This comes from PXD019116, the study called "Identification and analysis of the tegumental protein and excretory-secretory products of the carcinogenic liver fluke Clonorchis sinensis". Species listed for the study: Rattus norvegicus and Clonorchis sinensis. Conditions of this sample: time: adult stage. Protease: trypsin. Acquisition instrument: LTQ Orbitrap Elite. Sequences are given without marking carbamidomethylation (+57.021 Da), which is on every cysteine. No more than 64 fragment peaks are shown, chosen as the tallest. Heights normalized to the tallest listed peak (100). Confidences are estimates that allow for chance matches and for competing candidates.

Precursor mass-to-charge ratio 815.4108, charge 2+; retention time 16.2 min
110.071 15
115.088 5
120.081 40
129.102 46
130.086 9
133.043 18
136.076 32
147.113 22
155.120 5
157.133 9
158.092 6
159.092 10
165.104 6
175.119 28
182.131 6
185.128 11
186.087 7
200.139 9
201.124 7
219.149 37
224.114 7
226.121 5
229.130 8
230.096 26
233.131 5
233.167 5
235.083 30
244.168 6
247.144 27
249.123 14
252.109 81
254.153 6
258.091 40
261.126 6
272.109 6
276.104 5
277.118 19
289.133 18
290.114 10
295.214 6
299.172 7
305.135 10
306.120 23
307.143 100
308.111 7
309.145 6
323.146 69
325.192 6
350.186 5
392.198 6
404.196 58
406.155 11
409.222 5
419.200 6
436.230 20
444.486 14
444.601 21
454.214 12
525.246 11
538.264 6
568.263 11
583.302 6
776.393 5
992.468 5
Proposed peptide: KALGQYDESLAFCK [99%]
PTMs: only the fixed ones; Monoisotopic mass: 1628.7868 Da; Intensity explained: 33%; Bond coverage: 7 of 13; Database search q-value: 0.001; Observed mass: 1628.807 Da; Cleavage: one end was not made by the enzyme
Peak identities: 120.081 Imm-F; 129.102 y1-H2O+; 130.086 y1-NH3+; 133.043 Imm-C(cam); 136.076 Imm-Y; 147.113 y1+; 182.131 b2-H2O+; 200.139 b2+; 289.133 y2-H2O+; 290.114 y2-NH3+; 295.214 b3-H2O+; 299.172 int LGQ; 307.143 y2+; 454.214 y3+; 525.246 y4+; 776.393 b7+; 992.468 b9+